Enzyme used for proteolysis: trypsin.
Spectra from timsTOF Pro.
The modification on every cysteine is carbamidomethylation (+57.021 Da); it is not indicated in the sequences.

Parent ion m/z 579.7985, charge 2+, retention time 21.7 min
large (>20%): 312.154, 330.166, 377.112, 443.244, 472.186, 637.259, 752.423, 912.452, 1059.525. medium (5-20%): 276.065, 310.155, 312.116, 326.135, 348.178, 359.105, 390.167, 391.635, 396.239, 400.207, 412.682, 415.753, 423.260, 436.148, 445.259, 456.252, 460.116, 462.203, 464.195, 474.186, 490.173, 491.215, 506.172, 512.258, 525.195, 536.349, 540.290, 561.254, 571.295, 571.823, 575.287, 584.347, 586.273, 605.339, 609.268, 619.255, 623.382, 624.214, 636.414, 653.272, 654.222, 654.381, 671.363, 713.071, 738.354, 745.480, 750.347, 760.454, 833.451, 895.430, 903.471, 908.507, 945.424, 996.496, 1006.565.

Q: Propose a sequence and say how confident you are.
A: VFCDTIIYK
Confidence: confident
Lower-ranked matches: -

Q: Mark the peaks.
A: 423.260 = y3; 536.349 = y4; 752.423 = y6; 912.452 = y7; 1059.525 = y8; 895.430 = y7-NH3; 312.154 = internal DTI-H2O; 330.166 = internal DTI; 359.105 = internal CDT-H2O; 377.112 = internal CDT

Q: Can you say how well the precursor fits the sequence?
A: The m/z should be 579.7968 in theory, so the error is +2.9 ppm.